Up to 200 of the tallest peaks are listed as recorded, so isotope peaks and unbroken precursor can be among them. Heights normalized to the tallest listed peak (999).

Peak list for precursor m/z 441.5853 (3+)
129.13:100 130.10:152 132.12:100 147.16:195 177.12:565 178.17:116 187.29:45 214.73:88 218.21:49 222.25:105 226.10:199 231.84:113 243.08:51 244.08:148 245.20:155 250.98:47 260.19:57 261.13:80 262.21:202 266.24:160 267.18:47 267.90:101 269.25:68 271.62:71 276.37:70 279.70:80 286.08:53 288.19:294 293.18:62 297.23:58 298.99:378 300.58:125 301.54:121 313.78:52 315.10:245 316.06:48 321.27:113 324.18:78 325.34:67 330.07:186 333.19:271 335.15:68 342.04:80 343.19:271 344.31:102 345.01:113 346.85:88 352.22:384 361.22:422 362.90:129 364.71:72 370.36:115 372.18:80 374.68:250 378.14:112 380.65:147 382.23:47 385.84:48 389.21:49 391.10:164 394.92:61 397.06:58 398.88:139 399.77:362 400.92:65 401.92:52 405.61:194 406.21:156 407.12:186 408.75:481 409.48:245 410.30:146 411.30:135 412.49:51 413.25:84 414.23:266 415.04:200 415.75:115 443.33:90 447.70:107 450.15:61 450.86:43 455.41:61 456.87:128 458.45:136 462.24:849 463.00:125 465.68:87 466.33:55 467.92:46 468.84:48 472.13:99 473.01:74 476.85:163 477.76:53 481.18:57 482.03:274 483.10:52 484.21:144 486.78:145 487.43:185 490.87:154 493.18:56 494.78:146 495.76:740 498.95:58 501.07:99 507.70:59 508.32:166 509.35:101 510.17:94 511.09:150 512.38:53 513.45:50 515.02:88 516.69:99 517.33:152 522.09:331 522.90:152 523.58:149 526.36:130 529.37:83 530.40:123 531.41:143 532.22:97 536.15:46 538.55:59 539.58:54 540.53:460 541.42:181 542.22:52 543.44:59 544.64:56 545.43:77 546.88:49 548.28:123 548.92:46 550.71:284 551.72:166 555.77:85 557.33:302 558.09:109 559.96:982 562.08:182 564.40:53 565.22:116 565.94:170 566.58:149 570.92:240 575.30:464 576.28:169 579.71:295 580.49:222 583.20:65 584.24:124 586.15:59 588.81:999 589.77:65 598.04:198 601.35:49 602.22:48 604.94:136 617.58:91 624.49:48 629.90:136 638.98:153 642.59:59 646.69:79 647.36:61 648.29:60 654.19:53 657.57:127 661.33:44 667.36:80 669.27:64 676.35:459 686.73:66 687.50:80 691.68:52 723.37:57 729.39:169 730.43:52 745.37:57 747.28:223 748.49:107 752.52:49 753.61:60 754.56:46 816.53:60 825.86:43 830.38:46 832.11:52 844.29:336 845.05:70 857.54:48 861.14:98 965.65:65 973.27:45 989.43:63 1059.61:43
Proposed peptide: (+57.02)-FKDKATLTVDK, 0.75
Measured neutral mass: 1321.734 Da
Marked peaks:
129.13: y1-H2O+
130.10: y1-NH3+
147.16: y1+
177.12: a1+
262.21: y2+
333.19: b2+
343.19: y3-H2O+
361.22: y3+
374.68: b6++ or y7++
462.24: y4+
482.03: b8++
495.76: y9++
531.41: b9++
559.96: y10++
575.30: y5+
588.81: b10++
647.36: b5+
676.35: y6+

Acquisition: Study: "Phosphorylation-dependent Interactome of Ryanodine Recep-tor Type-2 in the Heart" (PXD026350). This sample is of Mus musculus origin. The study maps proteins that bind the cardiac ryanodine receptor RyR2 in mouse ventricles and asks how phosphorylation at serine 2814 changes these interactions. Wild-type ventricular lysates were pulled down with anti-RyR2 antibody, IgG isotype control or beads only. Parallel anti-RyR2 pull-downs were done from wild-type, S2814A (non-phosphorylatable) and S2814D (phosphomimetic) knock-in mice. The sample: material: heart ventricle lysate. Cleaved with trypsin. Note that the data were acquired on LTQ Orbitrap Discovery with CID fragmentation. Fragment m/z values are accurate only to about 0.5.